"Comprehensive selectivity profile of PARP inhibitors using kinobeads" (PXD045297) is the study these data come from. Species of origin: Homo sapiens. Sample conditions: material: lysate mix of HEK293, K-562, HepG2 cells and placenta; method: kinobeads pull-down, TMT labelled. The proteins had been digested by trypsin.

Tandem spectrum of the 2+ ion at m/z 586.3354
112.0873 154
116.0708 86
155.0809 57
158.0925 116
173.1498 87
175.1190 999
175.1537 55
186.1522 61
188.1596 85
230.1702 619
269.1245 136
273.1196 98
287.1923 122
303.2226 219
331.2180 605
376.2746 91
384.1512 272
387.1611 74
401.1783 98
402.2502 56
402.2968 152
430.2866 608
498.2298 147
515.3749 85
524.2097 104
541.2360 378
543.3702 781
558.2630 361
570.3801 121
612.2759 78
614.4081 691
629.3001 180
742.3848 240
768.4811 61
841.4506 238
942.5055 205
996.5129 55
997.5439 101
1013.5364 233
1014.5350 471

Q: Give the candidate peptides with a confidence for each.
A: [TMT6plex]-TVLAPGNDR
Conf.: confident

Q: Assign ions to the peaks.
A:
* 175.1190 = y1
* 558.2630 = y5
* 629.3001 = y6
* 742.3848 = y7
* 841.4506 = y8
* 331.2180 = b1
* 430.2866 = b2
* 543.3702 = b3
* 614.4081 = b4
* 768.4811 = b6
* 997.5439 = b8
* 158.0925 = y1-17
* 273.1196 = y2-17
* 387.1611 = y3-17
* 541.2360 = y5-17
* 612.2759 = y6-17
* 303.2226 = a1
* 515.3749 = a3
* 155.0809 = PG internal
* 269.1245 = PGN internal
* 384.1512 = PGND internal
* 112.0873 = immonium R-17
* 230.1702 = intact tag

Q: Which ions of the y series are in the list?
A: y1, y5, y6, y7 and y8.

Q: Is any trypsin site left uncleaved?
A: Count: 0.